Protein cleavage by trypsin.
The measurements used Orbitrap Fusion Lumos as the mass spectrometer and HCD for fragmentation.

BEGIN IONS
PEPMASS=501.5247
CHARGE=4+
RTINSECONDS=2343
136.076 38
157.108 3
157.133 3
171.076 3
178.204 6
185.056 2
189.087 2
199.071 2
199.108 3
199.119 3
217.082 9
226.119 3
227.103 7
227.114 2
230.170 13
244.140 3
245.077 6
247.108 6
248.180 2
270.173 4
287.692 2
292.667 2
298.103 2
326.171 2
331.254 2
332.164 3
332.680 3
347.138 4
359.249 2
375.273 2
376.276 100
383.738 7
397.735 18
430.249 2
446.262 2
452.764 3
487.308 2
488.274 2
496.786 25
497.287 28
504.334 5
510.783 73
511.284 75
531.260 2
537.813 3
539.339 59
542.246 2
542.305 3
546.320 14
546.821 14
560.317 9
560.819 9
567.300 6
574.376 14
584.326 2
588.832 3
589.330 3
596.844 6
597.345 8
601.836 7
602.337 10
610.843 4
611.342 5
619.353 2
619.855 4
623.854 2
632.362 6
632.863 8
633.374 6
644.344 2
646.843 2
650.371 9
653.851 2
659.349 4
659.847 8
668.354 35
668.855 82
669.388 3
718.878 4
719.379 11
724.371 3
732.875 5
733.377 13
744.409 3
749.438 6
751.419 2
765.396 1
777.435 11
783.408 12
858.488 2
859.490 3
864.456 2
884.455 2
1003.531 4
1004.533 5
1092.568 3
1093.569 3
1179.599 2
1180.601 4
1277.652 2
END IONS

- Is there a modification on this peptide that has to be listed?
  Yes, specifically a TMT 6/10/11-plex tag on K15.

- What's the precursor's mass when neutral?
  2002.070 Da, found by subtracting 1.00728 from the m/z and multiplying the difference by 4.

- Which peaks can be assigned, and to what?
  [(376.276, "y1"), (539.339, "y2"), (270.173, "y2^2+"), (783.408, "y4"), (884.455, "y5"), (244.140, "b2"), (584.326, "b5"), (292.667, "b5^2+"), (397.735, "b7^2+"), (446.262, "b8^2+"), (510.783, "b9^2+"), (560.317, "b10^2+"), (610.843, "b11^2+"), (668.354, "b12^2+"), (732.875, "b13^2+"), (359.249, "y1-NH3"), (650.371, "y3-H2O"), (765.396, "y4-H2O"), (227.114, "b2-NH3"), (567.300, "b5-NH3"), (332.680, "b6-NH3^2+"), (777.435, "b7-NH3"), (1003.531, "b9-NH3"), (601.836, "b11-H2O^2+"), (659.349, "b12-H2O^2+"), (659.847, "b12-NH3^2+"), (189.087, "int. TD-CO"), (199.071, "int. TD-H2O"), (199.108, "int. PE-CO"), (217.082, "int. TD"), (227.103, "int. PE"), (245.077, "int. DE"), (326.171, "int. PEV"), (542.246, "int. PEVTD"), (136.076, "imm Y"), (230.170, "whole tag"), (511.284, "b9^2+ iso1"), (560.819, "b10^2+ iso1"), (602.337, "b11-H2O^2+ iso1"), (611.342, "b11^2+ iso1"), (1004.533, "b9-NH3 iso1")]

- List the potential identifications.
  RSPSRPLPEVTDEYK(+229.16)
Assignment confidence: near certain, 99%

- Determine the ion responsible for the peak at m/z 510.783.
  The ion observed at m/z 510.783 is b9^2+. It represents the first 9 residues (RSPSRPLPE), charge 2+.

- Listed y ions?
  y1, y2, y4 and y5.

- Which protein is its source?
  Lupus La protein homolog (Ssb, P32067), residues 91 to 105.